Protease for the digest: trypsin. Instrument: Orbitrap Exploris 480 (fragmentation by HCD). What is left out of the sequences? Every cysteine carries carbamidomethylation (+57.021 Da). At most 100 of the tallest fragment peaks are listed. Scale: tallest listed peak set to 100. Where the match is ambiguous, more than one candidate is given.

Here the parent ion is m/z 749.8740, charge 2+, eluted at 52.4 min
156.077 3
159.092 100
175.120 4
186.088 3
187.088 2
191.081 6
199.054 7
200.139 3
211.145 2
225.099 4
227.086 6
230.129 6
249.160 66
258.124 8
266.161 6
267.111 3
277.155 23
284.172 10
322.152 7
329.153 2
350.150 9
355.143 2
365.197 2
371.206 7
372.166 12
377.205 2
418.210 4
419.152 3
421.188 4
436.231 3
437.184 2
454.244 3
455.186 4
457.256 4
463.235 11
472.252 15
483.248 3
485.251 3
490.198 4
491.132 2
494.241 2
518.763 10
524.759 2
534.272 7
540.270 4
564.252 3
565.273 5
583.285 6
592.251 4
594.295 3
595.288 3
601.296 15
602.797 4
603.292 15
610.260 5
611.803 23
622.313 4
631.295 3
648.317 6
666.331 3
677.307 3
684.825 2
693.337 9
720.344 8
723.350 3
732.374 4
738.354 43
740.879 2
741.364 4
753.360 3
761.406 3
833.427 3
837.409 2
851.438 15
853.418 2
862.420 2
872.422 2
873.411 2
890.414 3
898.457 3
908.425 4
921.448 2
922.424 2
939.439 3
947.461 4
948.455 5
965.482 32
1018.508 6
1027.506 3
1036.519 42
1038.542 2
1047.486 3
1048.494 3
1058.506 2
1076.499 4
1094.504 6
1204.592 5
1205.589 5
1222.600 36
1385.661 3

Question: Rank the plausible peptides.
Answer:
  LYWANIHETSHK: 0.99

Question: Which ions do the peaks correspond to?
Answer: imm. W = 159.092 | AN internal = 186.088 | SH internal = 225.099 | WA-28 internal = 230.129 | a2 = 249.160 | WA internal = 258.124 | y2-18 = 266.161 | HE internal = 267.111 | b2 = 277.155 | y2 = 284.172 | YW internal = 350.150 | NIH internal = 365.197 | y3 = 371.206 | WAN internal = 372.166 | YWA internal = 421.188 | ANIH internal = 436.231 | y4-18 = 454.244 | HETS internal = 455.186 | b3 = 463.235 | y4 = 472.252 | y8^2 = 483.248 | WANI internal = 485.251 | y9^2 = 518.763 | b4 = 534.272 | y5-18 = 583.285 | y5 = 601.296 | y10-18^2 = 602.797 | y10-17^2 = 603.292 | y10^2 = 611.803 | b5-17 = 631.295 | b5 = 648.317 | y11-17^2 = 684.825 | y11^2 = 693.337 | y6-18 = 720.344 | y6 = 738.354 | precursor-17^2 = 741.364 | b6 = 761.406 | y7-18 = 833.427 | y7 = 851.438 | b7 = 898.457 | y8-17 = 948.455 | y8 = 965.482 | y9-18 = 1018.508 | b8 = 1027.506 | y9 = 1036.519 | y10-18 = 1204.592 | y10-18 iso1 = 1205.589 | y10 = 1222.600 | y11 = 1385.661

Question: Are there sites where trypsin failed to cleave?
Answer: Missed sites: 0.

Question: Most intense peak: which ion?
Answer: m/z 159.092: imm. W, the immonium ion of tryptophan.

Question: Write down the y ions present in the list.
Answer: y2, y3, y4, y5, y6, y7, y8, y9, y10 and y11.